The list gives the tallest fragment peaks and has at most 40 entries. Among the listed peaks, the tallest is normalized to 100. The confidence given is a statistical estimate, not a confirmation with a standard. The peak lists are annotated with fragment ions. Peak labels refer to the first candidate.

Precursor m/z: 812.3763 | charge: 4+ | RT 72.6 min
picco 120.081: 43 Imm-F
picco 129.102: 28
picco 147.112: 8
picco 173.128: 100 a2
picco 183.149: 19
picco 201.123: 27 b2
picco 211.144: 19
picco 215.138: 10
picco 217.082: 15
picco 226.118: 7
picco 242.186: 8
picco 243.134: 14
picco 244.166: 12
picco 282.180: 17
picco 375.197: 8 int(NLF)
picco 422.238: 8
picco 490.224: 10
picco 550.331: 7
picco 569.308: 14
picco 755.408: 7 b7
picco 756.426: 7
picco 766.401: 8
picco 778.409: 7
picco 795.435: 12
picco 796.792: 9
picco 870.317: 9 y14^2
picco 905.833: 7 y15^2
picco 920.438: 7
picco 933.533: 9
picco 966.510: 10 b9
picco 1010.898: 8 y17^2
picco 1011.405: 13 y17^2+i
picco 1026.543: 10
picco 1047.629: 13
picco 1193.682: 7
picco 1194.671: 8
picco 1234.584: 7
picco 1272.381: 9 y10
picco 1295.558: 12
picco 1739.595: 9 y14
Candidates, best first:
- SISEIKPPNLFPLAPQEITHC(+57.02)HDEDDDE [60%]
Precursor neutral mass: 3245.476 Da

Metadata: Species: Homo sapiens. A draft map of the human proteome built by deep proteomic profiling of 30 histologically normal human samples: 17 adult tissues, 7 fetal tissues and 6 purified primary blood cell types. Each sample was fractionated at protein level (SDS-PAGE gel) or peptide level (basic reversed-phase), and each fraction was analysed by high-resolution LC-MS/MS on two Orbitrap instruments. Sample conditions: clinical group: histologically normal; time: adult; material: retina; extract: basic reversed-phase peptide fractionation; method: basic reversed-phase fractionation, LTQ Orbitrap Elite; fraction: 19. Fragmentation method: HCD.